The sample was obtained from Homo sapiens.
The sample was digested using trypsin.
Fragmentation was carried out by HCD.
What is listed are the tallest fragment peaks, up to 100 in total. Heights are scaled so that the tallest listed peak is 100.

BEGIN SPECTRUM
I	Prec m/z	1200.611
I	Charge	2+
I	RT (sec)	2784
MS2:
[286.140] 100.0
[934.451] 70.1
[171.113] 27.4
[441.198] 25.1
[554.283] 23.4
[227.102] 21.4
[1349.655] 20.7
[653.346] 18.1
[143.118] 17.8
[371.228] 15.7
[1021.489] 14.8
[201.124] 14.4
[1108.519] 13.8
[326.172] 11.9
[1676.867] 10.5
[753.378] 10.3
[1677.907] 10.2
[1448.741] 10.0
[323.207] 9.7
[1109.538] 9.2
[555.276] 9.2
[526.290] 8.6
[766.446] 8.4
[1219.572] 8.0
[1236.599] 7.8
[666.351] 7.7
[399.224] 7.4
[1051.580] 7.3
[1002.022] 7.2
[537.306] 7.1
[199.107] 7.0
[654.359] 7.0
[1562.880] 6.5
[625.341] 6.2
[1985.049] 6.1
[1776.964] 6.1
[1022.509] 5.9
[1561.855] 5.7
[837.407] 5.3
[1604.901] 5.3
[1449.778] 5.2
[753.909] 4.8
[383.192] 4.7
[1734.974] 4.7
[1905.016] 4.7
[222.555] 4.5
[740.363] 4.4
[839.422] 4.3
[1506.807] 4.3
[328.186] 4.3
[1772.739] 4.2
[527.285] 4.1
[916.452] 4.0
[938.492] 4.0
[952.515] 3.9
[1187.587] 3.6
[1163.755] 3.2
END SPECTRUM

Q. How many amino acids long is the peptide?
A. 22 residues long.

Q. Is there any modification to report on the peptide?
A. No, none.

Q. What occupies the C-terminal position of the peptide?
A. Tyrosine, i.e. Y.

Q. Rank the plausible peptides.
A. GLDIPEVDLVIQSSPPKDVESY (high, 99%)

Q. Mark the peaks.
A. 286.14 is b_3 | 934.45 is y_8 | 171.11 is b_2 | 441.20 is internal PEVD | 554.28 is internal PEVDL | 227.10 is internal PE | 1349.66 is y_12 | 143.12 is a_2 | 371.23 is a_4 | 1021.49 is y_9 | 1108.52 is y_10 | 326.17 is internal DIP | 1676.87 is y_15 | 1448.74 is y_13 | 323.21 is internal PPK | 1219.57 is y_11-NH3 | 1236.60 is y_11 | 666.35 is internal PPKDVE | 399.22 is b_4 | 1051.58 is b_10 | 1002.02 is b_19^2+ | 537.31 is internal PPKDV | 199.11 is internal PE-CO | 1985.05 is b_19-H2O | 837.41 is y_7 | 1449.78 is b_14-NH3 | 740.36 is y_6 | 839.42 is b_8 | 328.19 is internal VDL | 916.45 is y_8-H2O | 952.52 is b_9

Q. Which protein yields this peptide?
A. Nucleolar RNA helicase 2 (DDX21, Q9NR30), residues 500 to 521.

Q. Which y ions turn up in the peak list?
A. y6, y7, y8, y9, y10, y11, y12, y13 and y15.

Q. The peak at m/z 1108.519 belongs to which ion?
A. The ion at m/z 1108.519 is y_10, corresponding to the last 10 residues (SSPPKDVESY), charge 1+.

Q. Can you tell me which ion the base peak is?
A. m/z 286.140 is b_3: the first 3 residues (GLD), charge 1+.